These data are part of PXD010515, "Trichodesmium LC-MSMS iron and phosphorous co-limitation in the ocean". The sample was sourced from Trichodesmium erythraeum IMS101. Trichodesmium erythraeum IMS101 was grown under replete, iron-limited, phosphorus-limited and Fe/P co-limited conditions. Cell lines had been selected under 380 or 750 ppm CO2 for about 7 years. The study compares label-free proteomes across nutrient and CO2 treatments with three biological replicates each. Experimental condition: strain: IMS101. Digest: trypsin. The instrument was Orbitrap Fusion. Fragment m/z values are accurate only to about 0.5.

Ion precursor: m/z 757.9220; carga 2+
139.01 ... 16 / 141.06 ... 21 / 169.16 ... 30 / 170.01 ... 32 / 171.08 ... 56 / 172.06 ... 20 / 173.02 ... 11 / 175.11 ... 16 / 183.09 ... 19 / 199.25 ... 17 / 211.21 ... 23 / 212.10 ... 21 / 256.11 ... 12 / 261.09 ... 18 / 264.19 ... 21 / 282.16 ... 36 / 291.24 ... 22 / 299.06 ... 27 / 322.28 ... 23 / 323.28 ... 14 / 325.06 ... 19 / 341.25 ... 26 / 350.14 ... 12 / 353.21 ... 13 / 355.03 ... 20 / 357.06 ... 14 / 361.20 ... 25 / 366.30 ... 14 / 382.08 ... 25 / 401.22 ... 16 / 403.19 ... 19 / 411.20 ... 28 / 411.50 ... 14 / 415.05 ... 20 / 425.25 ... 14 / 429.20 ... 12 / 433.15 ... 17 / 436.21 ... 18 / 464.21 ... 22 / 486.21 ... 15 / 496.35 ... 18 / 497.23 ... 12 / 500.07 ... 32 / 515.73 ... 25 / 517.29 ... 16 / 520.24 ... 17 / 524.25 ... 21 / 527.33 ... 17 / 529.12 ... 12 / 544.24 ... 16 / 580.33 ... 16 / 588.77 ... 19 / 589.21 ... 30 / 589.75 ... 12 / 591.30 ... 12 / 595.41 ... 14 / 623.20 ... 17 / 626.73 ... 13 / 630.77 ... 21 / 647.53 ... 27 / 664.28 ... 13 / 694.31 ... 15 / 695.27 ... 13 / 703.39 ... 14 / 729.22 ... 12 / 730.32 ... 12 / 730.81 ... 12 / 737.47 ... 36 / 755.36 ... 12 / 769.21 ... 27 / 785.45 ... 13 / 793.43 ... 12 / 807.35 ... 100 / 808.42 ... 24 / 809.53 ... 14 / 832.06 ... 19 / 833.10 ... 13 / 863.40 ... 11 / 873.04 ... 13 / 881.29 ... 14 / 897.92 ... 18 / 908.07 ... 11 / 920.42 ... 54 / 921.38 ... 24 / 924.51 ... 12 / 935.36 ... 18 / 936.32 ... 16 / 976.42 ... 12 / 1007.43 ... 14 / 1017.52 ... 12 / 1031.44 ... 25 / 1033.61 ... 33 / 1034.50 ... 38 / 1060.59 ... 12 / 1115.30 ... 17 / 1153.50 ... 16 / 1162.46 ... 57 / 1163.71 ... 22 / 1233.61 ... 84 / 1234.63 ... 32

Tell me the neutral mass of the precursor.
The expression (m/z − 1.00728) × 2 evaluates to 1513.829 Da.

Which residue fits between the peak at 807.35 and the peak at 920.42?
The distance between the peaks is 113.07, which fits the residue mass of leucine or isoleucine (L/I), 113.08.

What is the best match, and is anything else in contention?
APIAELLAFWLDR
Estimated confidence: 0.99

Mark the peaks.
a2 = 141.06, b2 = 169.16, y1 = 175.11, b3-H2O = 264.19, b3 = 282.16, b4 = 353.21, y3 = 403.19, b5-H2O = 464.21, y8++ = 517.29, y4 = 589.21, y6 = 807.35, y6 iso1 = 808.42, y7 = 920.42, y7 iso1 = 921.38, y8 = 1033.61, y9 = 1162.46, y10 = 1233.61, y10 iso1 = 1234.63